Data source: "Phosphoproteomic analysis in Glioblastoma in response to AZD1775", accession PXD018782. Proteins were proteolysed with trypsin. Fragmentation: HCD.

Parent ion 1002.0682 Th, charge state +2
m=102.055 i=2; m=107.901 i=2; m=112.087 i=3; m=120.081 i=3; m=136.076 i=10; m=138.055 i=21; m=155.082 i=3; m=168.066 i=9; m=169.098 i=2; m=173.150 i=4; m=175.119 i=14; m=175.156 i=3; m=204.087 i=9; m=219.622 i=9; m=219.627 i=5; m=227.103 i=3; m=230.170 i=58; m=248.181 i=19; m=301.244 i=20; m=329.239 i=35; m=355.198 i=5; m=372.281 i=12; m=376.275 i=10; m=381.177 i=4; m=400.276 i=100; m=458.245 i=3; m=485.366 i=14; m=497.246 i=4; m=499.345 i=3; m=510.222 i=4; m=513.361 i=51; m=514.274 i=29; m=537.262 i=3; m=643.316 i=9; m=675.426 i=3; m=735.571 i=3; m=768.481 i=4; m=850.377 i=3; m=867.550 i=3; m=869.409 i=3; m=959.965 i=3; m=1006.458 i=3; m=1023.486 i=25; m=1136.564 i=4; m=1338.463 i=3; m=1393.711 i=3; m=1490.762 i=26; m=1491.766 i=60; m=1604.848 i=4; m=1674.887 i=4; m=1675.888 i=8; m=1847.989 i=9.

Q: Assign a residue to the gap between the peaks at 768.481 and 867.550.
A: The peaks are 99.069 apart, matching valine (V) with residue mass 99.068.

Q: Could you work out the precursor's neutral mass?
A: Result 2002.122 Da; calc: (m/z − 1.00728) × 2.

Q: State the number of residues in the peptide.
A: Number of residues: 18.

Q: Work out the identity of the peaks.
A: 102.055: E immonium | 112.087: R-NH3 immonium | 155.082: internal PG | 169.098: internal PA | 175.119: y1 | 227.103: internal PE | 230.170: intact tag | 301.244: a1 | 329.239: b1 | 355.198: internal PASV | 372.281: a2 | 381.177: internal PGPE | 400.276: b2 | 485.366: a3 | 497.246: y5-NH3 | 510.222: internal PGPEE | 513.361: b3 | 514.274: y5 | 643.316: y6 | 768.481: b6 | 867.550: b7 | 869.409: y8 | 1006.458: y10-NH3 | 1023.486: y10 | 1136.564: y11 | 1393.711: y14 | 1490.762: y15 | 1674.887: y17 | 1675.888: y17 M+1

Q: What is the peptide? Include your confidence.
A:
1) [+229.1629]-VAIPASVLPGPEEPGGQR, probable

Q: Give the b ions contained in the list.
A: b1, b2, b3, b6 and b7.

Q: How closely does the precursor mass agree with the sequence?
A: From the calculated m/z, 1002.0598, an error of +8.4 ppm follows.